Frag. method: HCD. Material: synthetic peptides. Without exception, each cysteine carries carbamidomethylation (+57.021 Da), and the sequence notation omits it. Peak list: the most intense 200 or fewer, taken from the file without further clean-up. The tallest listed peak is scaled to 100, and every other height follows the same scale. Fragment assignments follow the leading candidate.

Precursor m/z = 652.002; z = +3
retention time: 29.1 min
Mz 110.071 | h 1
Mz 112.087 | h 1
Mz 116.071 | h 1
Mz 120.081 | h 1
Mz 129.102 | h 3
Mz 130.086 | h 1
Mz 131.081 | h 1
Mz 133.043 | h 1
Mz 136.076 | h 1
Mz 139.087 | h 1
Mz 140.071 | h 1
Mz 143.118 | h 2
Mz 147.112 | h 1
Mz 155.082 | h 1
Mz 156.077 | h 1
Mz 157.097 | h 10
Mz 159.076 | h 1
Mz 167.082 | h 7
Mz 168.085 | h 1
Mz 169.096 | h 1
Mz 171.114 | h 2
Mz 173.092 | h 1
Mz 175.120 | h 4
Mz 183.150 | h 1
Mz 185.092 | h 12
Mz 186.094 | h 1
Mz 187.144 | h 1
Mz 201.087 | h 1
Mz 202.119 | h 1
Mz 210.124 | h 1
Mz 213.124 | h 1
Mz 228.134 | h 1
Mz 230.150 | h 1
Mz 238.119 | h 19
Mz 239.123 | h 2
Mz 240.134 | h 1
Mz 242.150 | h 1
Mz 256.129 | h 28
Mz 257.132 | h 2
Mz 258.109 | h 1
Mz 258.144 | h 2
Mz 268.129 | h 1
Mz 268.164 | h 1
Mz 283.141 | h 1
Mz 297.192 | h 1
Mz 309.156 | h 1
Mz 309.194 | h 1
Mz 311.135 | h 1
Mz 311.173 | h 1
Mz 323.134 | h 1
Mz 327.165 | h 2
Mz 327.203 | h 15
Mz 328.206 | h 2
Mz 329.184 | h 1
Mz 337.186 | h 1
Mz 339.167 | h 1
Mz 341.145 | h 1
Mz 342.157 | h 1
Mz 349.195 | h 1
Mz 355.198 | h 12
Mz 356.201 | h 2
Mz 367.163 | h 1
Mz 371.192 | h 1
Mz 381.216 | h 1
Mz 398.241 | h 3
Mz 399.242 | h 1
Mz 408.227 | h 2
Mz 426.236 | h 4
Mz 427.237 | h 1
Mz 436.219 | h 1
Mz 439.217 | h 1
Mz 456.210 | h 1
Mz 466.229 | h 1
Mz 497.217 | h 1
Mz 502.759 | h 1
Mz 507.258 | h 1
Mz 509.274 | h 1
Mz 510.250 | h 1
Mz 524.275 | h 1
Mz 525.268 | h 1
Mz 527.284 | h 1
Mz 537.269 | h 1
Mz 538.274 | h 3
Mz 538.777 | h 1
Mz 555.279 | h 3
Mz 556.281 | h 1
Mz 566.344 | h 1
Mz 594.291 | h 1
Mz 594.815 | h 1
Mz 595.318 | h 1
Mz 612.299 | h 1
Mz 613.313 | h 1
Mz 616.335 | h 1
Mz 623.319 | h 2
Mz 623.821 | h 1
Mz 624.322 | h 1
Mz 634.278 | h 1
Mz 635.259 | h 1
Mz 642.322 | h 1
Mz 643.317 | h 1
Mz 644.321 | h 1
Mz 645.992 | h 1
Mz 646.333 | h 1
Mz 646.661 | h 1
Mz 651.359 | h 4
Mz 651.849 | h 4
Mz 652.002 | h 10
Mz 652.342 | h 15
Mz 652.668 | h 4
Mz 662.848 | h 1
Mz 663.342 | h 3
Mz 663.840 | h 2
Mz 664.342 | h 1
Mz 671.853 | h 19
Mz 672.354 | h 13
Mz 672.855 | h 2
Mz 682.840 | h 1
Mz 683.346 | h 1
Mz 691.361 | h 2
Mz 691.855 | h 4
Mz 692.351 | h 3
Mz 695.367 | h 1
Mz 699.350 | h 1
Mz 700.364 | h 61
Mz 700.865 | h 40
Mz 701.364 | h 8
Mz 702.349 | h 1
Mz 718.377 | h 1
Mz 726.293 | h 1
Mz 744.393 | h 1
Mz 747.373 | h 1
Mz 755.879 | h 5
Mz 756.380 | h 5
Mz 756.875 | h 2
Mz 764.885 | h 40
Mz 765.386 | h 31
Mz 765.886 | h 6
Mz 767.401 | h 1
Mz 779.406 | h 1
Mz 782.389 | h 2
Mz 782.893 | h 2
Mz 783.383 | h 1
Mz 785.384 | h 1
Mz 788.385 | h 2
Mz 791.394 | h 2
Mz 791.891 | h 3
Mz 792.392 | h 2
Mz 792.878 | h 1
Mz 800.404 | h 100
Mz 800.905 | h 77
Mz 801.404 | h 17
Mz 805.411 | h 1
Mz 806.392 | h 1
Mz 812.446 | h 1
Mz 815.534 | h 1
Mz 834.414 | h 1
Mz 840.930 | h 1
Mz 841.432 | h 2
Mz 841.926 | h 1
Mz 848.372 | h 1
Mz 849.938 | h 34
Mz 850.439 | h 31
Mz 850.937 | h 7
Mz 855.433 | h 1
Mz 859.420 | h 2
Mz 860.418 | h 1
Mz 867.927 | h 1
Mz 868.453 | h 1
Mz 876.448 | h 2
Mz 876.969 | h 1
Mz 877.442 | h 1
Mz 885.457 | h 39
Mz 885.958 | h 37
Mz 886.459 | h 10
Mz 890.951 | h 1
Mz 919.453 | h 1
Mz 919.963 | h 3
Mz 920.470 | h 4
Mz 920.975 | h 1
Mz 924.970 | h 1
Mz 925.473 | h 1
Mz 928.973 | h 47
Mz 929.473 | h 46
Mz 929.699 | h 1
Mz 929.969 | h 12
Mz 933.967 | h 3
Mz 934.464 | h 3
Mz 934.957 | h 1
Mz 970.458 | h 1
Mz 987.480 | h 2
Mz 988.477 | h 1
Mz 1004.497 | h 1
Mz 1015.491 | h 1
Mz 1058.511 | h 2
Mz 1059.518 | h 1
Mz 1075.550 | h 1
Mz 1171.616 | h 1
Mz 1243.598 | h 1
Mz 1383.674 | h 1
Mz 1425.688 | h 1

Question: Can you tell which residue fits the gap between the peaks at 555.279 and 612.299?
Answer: Gap of 57.020 observed, consistent with residue mass 57.021 for glycine (G).

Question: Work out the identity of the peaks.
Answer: 175.120 = y(1) +R | 718.377 = y(6) | 805.411 = y(7) +S | 876.448 = y(8) +A | 1004.497 = y(9) +Q | 502.759 = y(9)++ | 1075.550 = y(10) +A | 538.274 = y(10)++ | 594.815 = y(11)++ +L | 671.853 = y(13)++ +PG | 700.364 = y(14)++ +G | 764.885 = y(15)++ +E | 800.404 = y(16)++ +A | 849.938 = y(17)++ +V | 885.457 = y(18)++ +A | 928.973 = y(19)++ +S | 185.092 = b(2) +PS | 256.129 = b(3) +A | 355.198 = b(4) +V | 426.236 = b(5) +A | 555.279 = b(6) +E | 612.299 = b(7) +G | 644.321 = y(5)-NH3 | 788.385 = y(7)-NH3 | 859.420 = y(8)-NH3 | 987.480 = y(9)-NH3 | 1058.511 = y(10)-NH3 | 662.848 = y(13)-H2O++ | 663.342 = y(13)-NH3++ | 691.361 = y(14)-H2O++ | 691.855 = y(14)-NH3++ | 755.879 = y(15)-H2O++ | 791.394 = y(16)-H2O++ | 791.891 = y(16)-NH3++ | 840.930 = y(17)-H2O++ | 841.432 = y(17)-NH3++ | 919.963 = y(19)-H2O++ | 167.082 = b(2)-H2O | 238.119 = b(3)-H2O | 337.186 = b(4)-H2O | 408.227 = b(5)-H2O | 537.269 = b(6)-H2O | 594.291 = b(7)-H2O | 157.097 = a(2) | 228.134 = a(3) | 327.203 = a(4) | 398.241 = a(5) | 527.284 = a(6) | 645.992 = p-H2O+++ | 652.002 = p+++ | 131.081 = SA-CO internal | 143.118 = AV-CO internal | 155.082 = GP internal | 159.076 = SA internal | 171.114 = AV internal | 173.092 = AE-CO internal | 201.087 = AE internal | 240.134 = SAV-H2O internal | 242.150 = AVA internal | 258.109 = AEG internal | 258.144 = SAV internal | 268.164 = PGL internal | 329.184 = SAVA internal | 341.145 = EGPG internal | 371.192 = AVAE internal | 112.087 = Imm-R-NH3 | 168.085 = b(2)-H2O iso1 | 186.094 = b(2) iso1 | 239.123 = b(3)-H2O iso1 | 257.132 = b(3) iso1 | 328.206 = a(4) iso1 | 356.201 = b(4) iso1 | 399.242 = a(5) iso1 | 427.237 = b(5) iso1 | 538.777 = y(10)++ iso1 | 556.281 = b(6) iso1 | 595.318 = y(11)++ iso1 | 652.342 = p+++ iso1 | 663.840 = y(13)-NH3++ iso1 | 664.342 = y(13)-NH3++ iso2 | 672.354 = y(13)++ iso1 | 672.855 = y(13)++ iso2 | 692.351 = y(14)-NH3++ iso1 | 700.865 = y(14)++ iso1 | 701.364 = y(14)++ iso2 | 756.380 = y(15)-H2O++ iso1 | 756.875 = y(15)-H2O++ iso2 | 765.386 = y(15)++ iso1 | 765.886 = y(15)++ iso2 | 792.392 = y(16)-NH3++ iso1 | 800.905 = y(16)++ iso1 | 801.404 = y(16)++ iso2 | 841.926 = y(17)-NH3++ iso1 | 850.439 = y(17)++ iso1 | 850.937 = y(17)++ iso2 | 860.418 = y(8)-NH3 iso1 | 885.958 = y(18)++ iso1 | 886.459 = y(18)++ iso2 | 920.470 = y(19)-H2O++ iso1 | 920.975 = y(19)-H2O++ iso2 | 929.473 = y(19)++ iso1 | 929.969 = y(19)++ iso2 | 988.477 = y(9)-NH3 iso1 | 1059.518 = y(10)-NH3 iso1

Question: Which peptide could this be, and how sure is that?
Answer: {"PSAVAEGPGLAQASGGSWRR": "99%"}

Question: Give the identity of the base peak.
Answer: m/z: 800.404 | Ion: y(16)++ | Description: the last 16 residues (AEGPGLAQASGGSWRR), charge 2+

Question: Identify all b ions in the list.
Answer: b2, b3, b4, b5, b6 and b7.

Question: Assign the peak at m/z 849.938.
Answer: At m/z 849.938 the ion is y(17)++, which denotes the last 17 residues (VAEGPGLAQASGGSWRR), charge 2+.

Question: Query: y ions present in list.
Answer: y1, y6, y7, y8, y9, y10, y11, y13, y14, y15, y16, y17, y18 and y19.